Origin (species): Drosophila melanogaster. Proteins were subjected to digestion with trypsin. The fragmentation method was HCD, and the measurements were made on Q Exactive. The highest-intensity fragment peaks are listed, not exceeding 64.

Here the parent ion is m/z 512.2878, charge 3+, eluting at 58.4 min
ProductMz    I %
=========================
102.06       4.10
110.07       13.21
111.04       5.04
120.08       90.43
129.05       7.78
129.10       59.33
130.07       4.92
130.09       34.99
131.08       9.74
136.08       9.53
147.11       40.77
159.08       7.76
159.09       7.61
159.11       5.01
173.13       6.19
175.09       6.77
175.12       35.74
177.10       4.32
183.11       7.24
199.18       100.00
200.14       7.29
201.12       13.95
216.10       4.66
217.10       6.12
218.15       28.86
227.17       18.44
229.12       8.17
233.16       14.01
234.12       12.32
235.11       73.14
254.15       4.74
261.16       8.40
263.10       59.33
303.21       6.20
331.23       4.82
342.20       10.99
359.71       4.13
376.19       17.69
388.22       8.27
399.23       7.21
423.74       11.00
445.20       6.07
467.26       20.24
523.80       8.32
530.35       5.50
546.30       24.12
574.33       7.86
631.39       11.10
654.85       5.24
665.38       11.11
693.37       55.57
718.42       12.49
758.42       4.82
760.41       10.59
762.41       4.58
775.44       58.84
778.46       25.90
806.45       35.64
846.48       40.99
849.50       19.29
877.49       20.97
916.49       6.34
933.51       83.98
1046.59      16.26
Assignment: LIDFLSAGSTNLKR
Estimated confidence: fairly high, 90%
Could also be: none found
Elemental formula: C68H115N19O21; Monoisotopic mass: 1533.8515 Da; Mass error: -6.5 ppm; Backbone bonds with an ion: 10 of 13; Precursor neutral mass: 1533.842 Da; Residues whose order the peaks leave open: T10-L12
Peak identities: 199.18 = a_2, 120.08 = immonium F, 933.51 = y_9, 235.11 = int. DF-CO, 263.10 = int. DF, 775.44 = y_7, 846.48 = y_8, 175.12 = y_1, 467.26 = y_9++, 227.17 = b_2, 376.19 = int. IDF, 1046.59 = y_10, 233.16 = int. FL-CO, 201.12 = int. LS, 718.42 = y_6, 631.39 = y_5, 423.74 = y_8++, 342.20 = b_3, 131.08 = int. SA-CO, 261.16 = int. FL, 523.80 = y_10++, 388.22 = y_7++, 229.12 = int. ID, 159.08 = int. SA, 200.14 = y_3-NH3++, 183.11 = int. LS-H2O, 916.49 = y_9-NH3, 303.21 = y_2, 173.13 = int. LS-CO, 654.85 = y_12++, 758.42 = y_7-NH3, 216.10 = int. TN, 359.71 = y_6++